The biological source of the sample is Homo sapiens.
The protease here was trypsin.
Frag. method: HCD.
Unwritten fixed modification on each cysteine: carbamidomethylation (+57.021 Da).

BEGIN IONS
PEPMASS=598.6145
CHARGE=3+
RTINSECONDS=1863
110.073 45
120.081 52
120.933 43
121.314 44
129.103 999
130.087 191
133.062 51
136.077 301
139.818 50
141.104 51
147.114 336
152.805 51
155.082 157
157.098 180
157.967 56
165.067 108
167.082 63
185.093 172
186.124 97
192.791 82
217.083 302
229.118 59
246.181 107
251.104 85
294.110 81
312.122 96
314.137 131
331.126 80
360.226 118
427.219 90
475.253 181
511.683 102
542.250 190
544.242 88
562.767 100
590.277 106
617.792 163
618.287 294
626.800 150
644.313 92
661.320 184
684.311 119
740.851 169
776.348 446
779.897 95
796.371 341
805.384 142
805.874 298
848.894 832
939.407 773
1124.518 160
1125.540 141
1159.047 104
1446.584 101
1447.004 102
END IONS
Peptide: PSELDQGKYDADDNVK
ID confidence: 99%
Alternative assignments: none close
PTMs: none; Backbone bonds with an ion: 14 of 15; Observed mass: 1792.822 Da; Stretches of unproven order: G7-K8
Assignments:
| m/z | ion |
|---|---|
| 129.103 | y1-H2O |
| 130.087 | y1-NH3 |
| 136.077 | immonium Y |
| 147.114 | y1 |
| 157.098 | a2 |
| 167.082 | b2-H2O |
| 185.093 | b2 |
| 186.124 | internal GK |
| 217.083 | internal SE |
| 229.118 | internal LD |
| 246.181 | y2 |
| 314.137 | b3 |
| 360.226 | y3 |
| 427.219 | b4 |
| 475.253 | y4 |
| 542.250 | b5 |
| 562.767 | y10++ |
| 590.277 | y5 |
| 617.792 | y11-H2O++ |
| 618.287 | y11-NH3++ |
| 626.800 | y11++ |
| 661.320 | y6 |
| 684.311 | y12++ |
| 740.851 | y13++ |
| 776.348 | y7 |
| 796.371 | y14-H2O++ |
| 805.384 | y14++ |
| 848.894 | y15++ |
| 939.407 | y8 |
| 1124.518 | y10 |